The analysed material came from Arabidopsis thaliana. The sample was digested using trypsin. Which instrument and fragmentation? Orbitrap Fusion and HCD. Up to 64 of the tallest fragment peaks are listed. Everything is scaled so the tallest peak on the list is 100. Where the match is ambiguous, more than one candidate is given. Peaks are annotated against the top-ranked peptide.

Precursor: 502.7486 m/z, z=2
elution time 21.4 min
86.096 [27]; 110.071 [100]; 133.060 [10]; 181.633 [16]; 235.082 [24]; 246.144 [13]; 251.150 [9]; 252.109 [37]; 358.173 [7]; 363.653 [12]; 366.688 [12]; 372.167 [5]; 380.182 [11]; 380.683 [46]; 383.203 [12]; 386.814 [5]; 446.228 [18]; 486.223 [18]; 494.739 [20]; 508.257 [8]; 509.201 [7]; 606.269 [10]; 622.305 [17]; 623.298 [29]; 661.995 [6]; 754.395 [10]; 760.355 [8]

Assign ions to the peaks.
133.060 y(1) +N, 246.144 y(2) +L, 383.203 y(3) +H, 252.109 b(2) +NH, 509.201 b(5) +EGA, 622.305 b(6) +L, 380.182 b(7)^2 +H, 235.082 b(2)-NH3, 251.150 int(LH), 86.096 imm L/I, 110.071 imm H

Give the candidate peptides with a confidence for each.
- NHEGALHLN	99%

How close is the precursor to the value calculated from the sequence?
The mass error is -0.9 ppm, as the calculated m/z is 502.7490.

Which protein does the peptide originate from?
Cysteine proteinase inhibitor 6 (CYS6, Q8H0X6), residues 219 to 227; number of other genes with the same peptide: 1.